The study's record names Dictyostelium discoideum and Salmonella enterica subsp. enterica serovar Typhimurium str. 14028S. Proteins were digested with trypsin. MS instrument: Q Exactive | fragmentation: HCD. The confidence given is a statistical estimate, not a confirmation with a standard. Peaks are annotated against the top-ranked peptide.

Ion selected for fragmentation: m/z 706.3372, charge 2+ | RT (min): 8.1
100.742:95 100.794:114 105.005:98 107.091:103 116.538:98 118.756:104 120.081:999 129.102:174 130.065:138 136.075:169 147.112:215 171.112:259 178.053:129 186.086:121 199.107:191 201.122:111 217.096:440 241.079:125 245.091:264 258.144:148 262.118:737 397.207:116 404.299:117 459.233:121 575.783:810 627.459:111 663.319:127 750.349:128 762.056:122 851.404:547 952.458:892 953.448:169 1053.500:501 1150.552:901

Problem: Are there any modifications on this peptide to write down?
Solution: No, none to report.

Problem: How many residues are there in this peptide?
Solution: 13 amino acid residues.

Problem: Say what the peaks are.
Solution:
y(1) +K: 147.112
y(6): 663.319
y(7) +S: 750.349
y(8) +T: 851.404
y(9) +T: 952.458
y(10) +T: 1053.500
y(11) +P: 1150.552
y(11)²⁺: 575.783
b(2) +FN: 262.118
y(1)-H2O: 129.102
b(2)-NH3: 245.091
int. PT-CO: 171.112
int. PT: 199.107
int. SI: 201.122
imm F: 120.081

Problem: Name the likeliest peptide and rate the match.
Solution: FNPTTTSNSDSIK [99%]

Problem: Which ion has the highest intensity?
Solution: m/z 120.081 is labelled imm F, which refers to the immonium ion of phenylalanine.

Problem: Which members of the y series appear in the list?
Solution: y1, y6, y7, y8, y9, y10 and y11.

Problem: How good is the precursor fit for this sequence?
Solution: Theory gives m/z 706.3386; the error is then -2.0 ppm.